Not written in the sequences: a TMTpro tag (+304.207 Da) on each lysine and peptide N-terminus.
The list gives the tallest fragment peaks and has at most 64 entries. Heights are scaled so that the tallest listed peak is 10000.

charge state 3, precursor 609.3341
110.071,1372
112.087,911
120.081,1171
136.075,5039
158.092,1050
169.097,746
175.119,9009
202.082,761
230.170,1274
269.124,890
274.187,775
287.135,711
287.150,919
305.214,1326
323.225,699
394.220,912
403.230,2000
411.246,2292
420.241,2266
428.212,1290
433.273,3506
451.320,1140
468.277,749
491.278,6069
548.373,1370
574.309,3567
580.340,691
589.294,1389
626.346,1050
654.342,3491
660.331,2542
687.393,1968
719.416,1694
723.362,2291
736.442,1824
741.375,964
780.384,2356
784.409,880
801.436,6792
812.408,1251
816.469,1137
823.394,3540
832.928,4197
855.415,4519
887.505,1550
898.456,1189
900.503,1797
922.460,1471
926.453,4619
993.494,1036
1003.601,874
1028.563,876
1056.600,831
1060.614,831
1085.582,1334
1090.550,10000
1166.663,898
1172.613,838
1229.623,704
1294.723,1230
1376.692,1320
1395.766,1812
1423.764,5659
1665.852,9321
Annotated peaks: immonium R-17 = 112.087, immonium F = 120.081, immonium Y = 136.075, y1-17 = 158.092, PA internal = 169.097, y1 = 175.119, y2-17 = 287.135, intact tag = 305.214, y3 = 403.230, b1 = 433.273, b2 = 580.340, y5 = 589.294, y6 = 660.331, b3-17 = 719.416, b3 = 736.442, b4-17 = 816.469, y7 = 823.394, b5-17 = 887.505, y8 = 922.460, y9 = 993.494, b6 = 1003.601, y10 = 1090.550, b7 = 1166.663, y11-17 = 1229.623, b9 = 1294.723, y12-17 = 1376.692, a10 = 1395.766, b10 = 1423.764
Proposed peptides:
  QFRPAVYAGEVER | 99%
Elemental formula: C76[13C]7H129N21[15N]2O23 | Matched intensity: 45% | Species: Mus musculus | Precursor neutral mass: 1824.980 Da

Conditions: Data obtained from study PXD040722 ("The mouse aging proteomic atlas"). Species: Mus musculus. Sample conditions: strain: C57BL/6J; genotype: wild type; mixed in run: ages 6, 15, 24 and 30 months. Digestion was done with trypsin. Spectra were acquired on Orbitrap Fusion Lumos.